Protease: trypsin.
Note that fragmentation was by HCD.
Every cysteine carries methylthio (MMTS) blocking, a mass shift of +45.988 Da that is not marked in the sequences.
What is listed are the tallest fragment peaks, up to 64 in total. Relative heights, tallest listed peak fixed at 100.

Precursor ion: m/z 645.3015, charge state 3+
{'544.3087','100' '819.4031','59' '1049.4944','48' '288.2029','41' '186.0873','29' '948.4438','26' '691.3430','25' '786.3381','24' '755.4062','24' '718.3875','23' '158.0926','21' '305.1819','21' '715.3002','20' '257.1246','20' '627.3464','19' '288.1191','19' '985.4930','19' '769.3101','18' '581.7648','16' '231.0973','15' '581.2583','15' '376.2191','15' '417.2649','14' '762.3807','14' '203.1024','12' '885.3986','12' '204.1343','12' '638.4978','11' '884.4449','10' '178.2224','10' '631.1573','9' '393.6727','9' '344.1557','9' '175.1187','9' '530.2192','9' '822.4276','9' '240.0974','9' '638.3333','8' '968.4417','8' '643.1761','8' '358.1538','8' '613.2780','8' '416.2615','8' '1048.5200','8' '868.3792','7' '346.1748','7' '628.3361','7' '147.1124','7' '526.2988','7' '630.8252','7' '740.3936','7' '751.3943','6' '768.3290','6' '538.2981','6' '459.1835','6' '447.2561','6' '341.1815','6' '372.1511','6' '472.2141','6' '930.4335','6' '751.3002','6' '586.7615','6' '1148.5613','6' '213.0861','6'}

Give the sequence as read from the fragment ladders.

For precursor m/z 645.3015 and charge 3+: neutral mass 1932.883 Da.

y ladder as read from the C-terminus, with water plus a proton (19.018) as the base:
y1 147.1124: +128.0946 = K
y2 204.1343: +57.0219 = G
y3 305.1819: +101.0476 = T
y4 376.2191: +71.0372 = A
y5 447.2561: +71.0370 = A
y6 544.3087: +97.0526 = P
y7 691.3430: +147.0343 = M(+15.99)
y8 762.3807: +71.0377 = A
y9 819.4031: +57.0224 = G
y10 948.4438: +129.0407 = E
y11 1049.4944: +101.0506 = T
y12 1148.5613: +99.0669 = V
Last y ion to MH+: 785.33 = unidentified residues

b series from the N-terminal end, starting value H+ (1.007):
b2 186.0873: +185.0800 = possibly A + N, or G + Q
b3 257.1246: +71.0373 = A
b4 344.1557: +87.0311 = S
b5 472.2141: +128.0584 = Q
b7 715.3002: +243.0861 = possibly D + Q, or E + N, or G + W
b8 786.3381: +71.0379 = A
b9 885.3986: +99.0605 = V

Together the steps give [185.0800 Da]ASQ[243.0861 Da]AVTEGAM(ox)PAATGK, with each open stretch written as its mass.

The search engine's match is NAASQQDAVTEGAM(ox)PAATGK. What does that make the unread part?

- NA: calculated 185.080, observed 185.0800
- QD: calculated 243.086, observed 243.0861
The whole peptide comes to 1932.885 Da, against 1932.883 measured.

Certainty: 99%
Matched peaks:
* 147.1124 = y1
* 158.0926 = a2
* 186.0873 = b2
* 203.1024 = int. TE-CO
* 204.1343 = y2
* 213.0861 = int. TE-H2O
* 231.0973 = int. TE
* 240.0974 = b3-NH3
* 257.1246 = b3
* 288.1191 = int. TEG
* 305.1819 = y3
* 341.1815 = int. PAAT
* 344.1557 = b4
* 346.1748 = y7^2
* 372.1511 = int. QQD
* 376.2191 = y4
* 447.2561 = y5
* 459.1835 = int. SQQD
* 472.2141 = b5
* 526.2988 = y6-H2O
* 544.3087 = y6
* 627.3464 = y7-CH4SO
* 691.3430 = y7
* 715.3002 = b7
* 755.4062 = y9-CH4SO
* 762.3807 = y8
* 768.3290 = b8-H2O
* 769.3101 = b8-NH3
* 786.3381 = b8
* 819.4031 = y9
* 868.3792 = b9-NH3
* 884.4449 = y10-CH4SO
* 885.3986 = b9
* 930.4335 = y10-H2O
* 948.4438 = y10
* 968.4417 = b10-H2O
* 985.4930 = y11-CH4SO
* 1049.4944 = y11
* 1148.5613 = y12